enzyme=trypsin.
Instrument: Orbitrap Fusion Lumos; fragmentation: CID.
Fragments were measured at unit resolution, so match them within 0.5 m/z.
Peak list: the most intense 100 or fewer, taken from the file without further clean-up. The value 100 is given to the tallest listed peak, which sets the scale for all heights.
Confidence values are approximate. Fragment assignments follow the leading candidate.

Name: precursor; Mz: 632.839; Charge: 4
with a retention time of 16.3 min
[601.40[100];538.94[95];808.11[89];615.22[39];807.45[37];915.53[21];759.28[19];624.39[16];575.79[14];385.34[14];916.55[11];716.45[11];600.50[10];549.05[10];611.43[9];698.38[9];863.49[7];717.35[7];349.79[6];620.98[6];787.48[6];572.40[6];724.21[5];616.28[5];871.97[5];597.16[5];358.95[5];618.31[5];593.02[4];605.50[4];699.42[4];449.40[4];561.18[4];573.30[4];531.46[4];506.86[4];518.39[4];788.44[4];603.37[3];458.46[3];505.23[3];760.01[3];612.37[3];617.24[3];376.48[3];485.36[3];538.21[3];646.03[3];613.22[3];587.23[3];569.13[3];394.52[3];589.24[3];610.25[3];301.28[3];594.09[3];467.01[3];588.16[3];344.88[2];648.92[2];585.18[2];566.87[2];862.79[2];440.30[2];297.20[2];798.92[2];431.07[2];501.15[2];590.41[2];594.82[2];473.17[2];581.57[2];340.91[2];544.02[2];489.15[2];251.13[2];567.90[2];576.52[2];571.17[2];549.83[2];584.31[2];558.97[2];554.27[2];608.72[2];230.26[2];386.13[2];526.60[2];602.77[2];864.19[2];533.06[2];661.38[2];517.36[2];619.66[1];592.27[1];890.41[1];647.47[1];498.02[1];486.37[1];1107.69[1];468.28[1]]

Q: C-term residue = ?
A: Arginine, symbol R.

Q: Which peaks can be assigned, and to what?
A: y8 2+ 549.05, y10 2+ +GH 646.03, y12 2+ +PE 759.28, y13 2+ +P 807.45, y13 3+ 538.94, b1 +(tmt)-A 301.28, b3 +PS 485.36, b4 +S 572.40, b6 +GS 716.45, b7 +A 787.48, b8 +Q 915.53, b6-H2O 698.38, a5 601.40, y14-H2O 3+ or y14-NH3 3+ 575.79, b6-H2O isotope 699.42, b7 isotope 788.44, b8 isotope 916.55

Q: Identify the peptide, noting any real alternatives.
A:
#1 (tmt)-APSSGSAQPPEGHPGK(tmt)PEPSR (99%)

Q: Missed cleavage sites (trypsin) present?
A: No missed sites.

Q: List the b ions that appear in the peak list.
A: b1, b3, b4, b6, b7 and b8.

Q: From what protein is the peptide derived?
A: Calcineurin-binding protein cabin-1 (CABIN1, Q9Y6J0), residues 2103 to 2123.